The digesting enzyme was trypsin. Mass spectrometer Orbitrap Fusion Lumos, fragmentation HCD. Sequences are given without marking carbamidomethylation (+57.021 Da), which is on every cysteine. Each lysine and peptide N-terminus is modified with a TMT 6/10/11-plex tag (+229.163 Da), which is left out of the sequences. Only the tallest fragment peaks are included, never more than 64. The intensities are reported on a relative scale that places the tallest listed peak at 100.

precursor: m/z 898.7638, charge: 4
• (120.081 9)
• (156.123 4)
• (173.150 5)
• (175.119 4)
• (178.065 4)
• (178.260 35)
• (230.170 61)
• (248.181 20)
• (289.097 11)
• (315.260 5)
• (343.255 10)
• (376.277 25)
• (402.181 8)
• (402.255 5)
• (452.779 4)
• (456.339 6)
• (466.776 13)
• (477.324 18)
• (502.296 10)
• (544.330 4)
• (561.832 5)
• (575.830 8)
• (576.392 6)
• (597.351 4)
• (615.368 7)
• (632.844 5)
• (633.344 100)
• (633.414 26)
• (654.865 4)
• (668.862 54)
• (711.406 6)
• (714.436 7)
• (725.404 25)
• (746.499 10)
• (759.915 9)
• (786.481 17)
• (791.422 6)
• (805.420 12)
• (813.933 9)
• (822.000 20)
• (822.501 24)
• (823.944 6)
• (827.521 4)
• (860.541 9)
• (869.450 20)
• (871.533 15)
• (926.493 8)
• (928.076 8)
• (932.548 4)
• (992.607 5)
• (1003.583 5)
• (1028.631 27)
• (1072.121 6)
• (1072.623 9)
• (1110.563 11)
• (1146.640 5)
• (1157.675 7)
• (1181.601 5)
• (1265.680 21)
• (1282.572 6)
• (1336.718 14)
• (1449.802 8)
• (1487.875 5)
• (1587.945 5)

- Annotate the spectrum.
  Imm-F = 120.08 | whole tag = 230.17 | internal CQ = 289.10 | y1 = 376.28 | internal ICQ = 402.18 | b3++ = 402.26 | b4++ = 466.78 | y2 = 477.32 | b5++ = 502.30 | internal GKE = 544.33 | b6++ = 575.83 | y3 = 576.39 | internal AGKE = 615.37 | b7++ = 633.34 | y4 = 633.41 | b8++ = 668.86 | b9++ = 725.40 | y5 = 746.50 | y11++ = 786.48 | b10++ = 805.42 | y12++ = 822.00 | y12++ isotope = 822.50 | y6 = 860.54 | b11++ = 869.45 | y13++ = 871.53 | y14++ = 928.08 | b4 = 932.55 | b5 = 1003.58 | y8 = 1028.63 | y16++ = 1072.12 | y16++ isotope = 1072.62 | y9 = 1157.68 | b7 = 1265.68 | b8 = 1336.72 | b9 = 1449.80

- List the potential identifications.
  SKEEAFDAICQLVAGKEPANLGVTK
Conf.: 0.99

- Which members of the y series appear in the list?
  y1, y2, y3, y4, y5, y6, y8, y9, y11, y12, y13, y14 and y16.